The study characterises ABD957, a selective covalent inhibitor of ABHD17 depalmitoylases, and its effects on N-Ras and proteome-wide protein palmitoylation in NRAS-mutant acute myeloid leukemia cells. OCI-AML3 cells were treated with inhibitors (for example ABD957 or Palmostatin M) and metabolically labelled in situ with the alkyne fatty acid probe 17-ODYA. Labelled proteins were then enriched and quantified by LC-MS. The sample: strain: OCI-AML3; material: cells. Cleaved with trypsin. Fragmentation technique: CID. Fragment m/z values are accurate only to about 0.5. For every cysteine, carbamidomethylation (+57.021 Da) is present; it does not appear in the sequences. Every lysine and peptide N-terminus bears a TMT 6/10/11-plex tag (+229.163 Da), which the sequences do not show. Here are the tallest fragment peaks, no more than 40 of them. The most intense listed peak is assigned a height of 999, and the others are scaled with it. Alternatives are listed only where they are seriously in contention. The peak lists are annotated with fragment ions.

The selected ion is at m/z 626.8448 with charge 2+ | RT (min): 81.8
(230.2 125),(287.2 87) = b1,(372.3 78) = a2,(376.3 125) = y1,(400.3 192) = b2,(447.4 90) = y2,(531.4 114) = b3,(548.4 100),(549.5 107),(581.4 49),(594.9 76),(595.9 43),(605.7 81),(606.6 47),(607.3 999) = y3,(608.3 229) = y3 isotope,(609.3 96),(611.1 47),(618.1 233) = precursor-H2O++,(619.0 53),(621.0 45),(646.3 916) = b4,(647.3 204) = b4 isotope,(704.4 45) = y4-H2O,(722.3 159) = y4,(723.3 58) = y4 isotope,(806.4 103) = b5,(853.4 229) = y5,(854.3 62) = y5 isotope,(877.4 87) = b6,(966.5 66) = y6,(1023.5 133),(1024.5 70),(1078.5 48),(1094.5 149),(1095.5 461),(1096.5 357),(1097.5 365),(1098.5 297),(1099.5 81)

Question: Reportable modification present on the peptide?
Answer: No, there is none to report.

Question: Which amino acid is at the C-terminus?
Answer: K = lysine.

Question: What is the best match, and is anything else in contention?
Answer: GLMDCAK
Confidence: high, 99%

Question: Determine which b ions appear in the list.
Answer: b1, b2, b3, b4, b5 and b6.

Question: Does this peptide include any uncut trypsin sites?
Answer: No site was missed.